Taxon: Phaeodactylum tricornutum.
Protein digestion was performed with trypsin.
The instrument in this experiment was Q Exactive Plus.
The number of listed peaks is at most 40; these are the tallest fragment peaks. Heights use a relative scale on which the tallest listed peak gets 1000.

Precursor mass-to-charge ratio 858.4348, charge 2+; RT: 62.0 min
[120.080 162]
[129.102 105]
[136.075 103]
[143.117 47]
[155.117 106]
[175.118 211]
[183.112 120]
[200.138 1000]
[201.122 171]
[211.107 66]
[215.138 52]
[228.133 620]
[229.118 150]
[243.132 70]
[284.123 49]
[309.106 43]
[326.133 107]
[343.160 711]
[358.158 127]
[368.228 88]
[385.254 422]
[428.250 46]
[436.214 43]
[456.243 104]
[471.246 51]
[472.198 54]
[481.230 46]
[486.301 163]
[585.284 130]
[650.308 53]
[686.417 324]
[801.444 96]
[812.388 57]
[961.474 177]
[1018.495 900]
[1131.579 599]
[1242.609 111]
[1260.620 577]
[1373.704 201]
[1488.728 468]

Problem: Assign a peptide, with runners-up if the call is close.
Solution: NIDIELGC(cam)DSLTPIR
Estimated confidence: 99%

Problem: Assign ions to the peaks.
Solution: y1 175.118 | internal SL-H2O 183.112 | a2 200.138 | internal SL 201.122 | b2-NH3 211.107 | internal LT 215.138 | b2 228.133 | internal ID 229.118 | internal IE 243.132 | b3-NH3 326.133 | b3 343.160 | internal DIE 358.158 | y3-NH3 368.228 | y3 385.254 | a4 428.250 | b4 456.243 | internal IDIE 471.246 | y4 486.301 | b5 585.284 | y6 686.417 | y7 801.444 | y8 961.474 | y9 1018.495 | y10 1131.579 | y11-H2O 1242.609 | y11 1260.620 | y12 1373.704 | y13 1488.728

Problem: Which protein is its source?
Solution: NAD-dependent epimerase/dehydratase domain-containing protein (PTTT1_LOCUS6302, A0A8J9SP43), residues 84 to 98.

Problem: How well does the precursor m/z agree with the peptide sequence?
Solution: Expected m/z 858.4353; deviation -0.5 ppm.

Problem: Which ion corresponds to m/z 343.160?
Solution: The peak at m/z 343.160 is the ion b3, which here means the first 3 residues (NID), charge 1+.

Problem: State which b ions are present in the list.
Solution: b2, b3, b4 and b5.